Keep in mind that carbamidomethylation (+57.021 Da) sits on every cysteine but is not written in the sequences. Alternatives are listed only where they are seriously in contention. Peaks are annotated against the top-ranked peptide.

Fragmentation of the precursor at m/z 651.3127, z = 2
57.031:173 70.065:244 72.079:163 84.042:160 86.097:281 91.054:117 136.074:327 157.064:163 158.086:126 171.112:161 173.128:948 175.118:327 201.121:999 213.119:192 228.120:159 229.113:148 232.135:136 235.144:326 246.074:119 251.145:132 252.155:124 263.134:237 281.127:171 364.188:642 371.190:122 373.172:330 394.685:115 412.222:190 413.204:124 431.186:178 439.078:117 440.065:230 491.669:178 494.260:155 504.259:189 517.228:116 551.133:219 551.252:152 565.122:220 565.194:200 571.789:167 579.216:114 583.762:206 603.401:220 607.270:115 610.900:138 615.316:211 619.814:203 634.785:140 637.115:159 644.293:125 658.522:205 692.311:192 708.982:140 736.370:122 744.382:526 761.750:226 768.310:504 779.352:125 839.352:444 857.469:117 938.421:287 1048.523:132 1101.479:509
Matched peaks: {"175.118": "y1", "768.310": "y6", "839.352": "y7", "938.421": "y8", "1101.479": "y9", "551.252": "y9^2+", "201.121": "b2", "364.188": "b3", "173.128": "a2", "72.079": "imm(V)", "136.074": "imm(Y)"}
Possible identities:
1. TVYVAFDESDR - high, 90%
Modifications: none; Elemental formula: C57H84N14O21; Calculated monoisotopic mass: 1300.5935 Da; Explained intensity: 36%; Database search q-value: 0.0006; Organism: Haloferax mediterranei; Measured neutral mass: 1300.611 Da

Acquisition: Sample species: Haloferax mediterranei ATCC 33500. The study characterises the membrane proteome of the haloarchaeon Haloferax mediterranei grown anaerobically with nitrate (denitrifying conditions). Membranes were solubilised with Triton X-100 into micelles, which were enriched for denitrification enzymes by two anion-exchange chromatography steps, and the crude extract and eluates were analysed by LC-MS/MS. Conditions of this sample: strain: R-4 (ATCC 33500); material: membrane fraction (detergent micelles); genotype: wild type; treatment: anaerobic with 50 mM nitrate (denitrifying); time: 6 days anaerobic incubation; medium: 20% salt water with 0.5% yeast extract; extract: Triton X-100 solubilised membrane proteins; method: reversed-phase peptide LC, positive ESI QTOF, Auto MS/MS. Protease for the digest: trypsin. Fragmentation technique: CID.